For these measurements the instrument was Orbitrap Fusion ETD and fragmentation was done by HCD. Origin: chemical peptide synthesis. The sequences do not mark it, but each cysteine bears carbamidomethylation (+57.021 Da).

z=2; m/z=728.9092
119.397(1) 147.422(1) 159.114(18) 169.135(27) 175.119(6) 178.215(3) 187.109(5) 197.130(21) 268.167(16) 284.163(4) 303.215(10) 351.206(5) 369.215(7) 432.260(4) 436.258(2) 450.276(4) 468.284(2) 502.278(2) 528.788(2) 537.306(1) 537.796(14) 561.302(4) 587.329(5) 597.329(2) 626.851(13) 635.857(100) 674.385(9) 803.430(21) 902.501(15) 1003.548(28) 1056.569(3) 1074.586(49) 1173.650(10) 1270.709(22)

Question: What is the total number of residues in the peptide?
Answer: 13 amino acid residues.

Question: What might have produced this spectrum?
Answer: SVPVATVELEEKR - very high, 99%

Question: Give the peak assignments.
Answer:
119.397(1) [none] 147.422(1) [none] 159.114(18) [a2] 169.135(27) [internal VP-CO] 175.119(6) [y1] 178.215(3) [none] 187.109(5) [b2] 197.130(21) [internal VP] 268.167(16) [internal PVA] 284.163(4) [b3] 303.215(10) [y2] 351.206(5) [none] 369.215(7) [internal PVAT] 432.260(4) [y3] 436.258(2) [b5-H2O] 450.276(4) [none] 468.284(2) [internal PVATV] 502.278(2) [y8++] 528.788(2) [y9-H2O++] 537.306(1) [b6-H2O] 537.796(14) [y9++] 561.302(4) [y4] 587.329(5) [y10++] 597.329(2) [internal PVATVE] 626.851(13) [y11-H2O++] 635.857(100) [y11++] 674.385(9) [y5] 803.430(21) [y6] 902.501(15) [y7] 1003.548(28) [y8] 1056.569(3) [y9-H2O] 1074.586(49) [y9] 1173.650(10) [y10] 1270.709(22) [y11]

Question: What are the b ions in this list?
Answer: b2 and b3.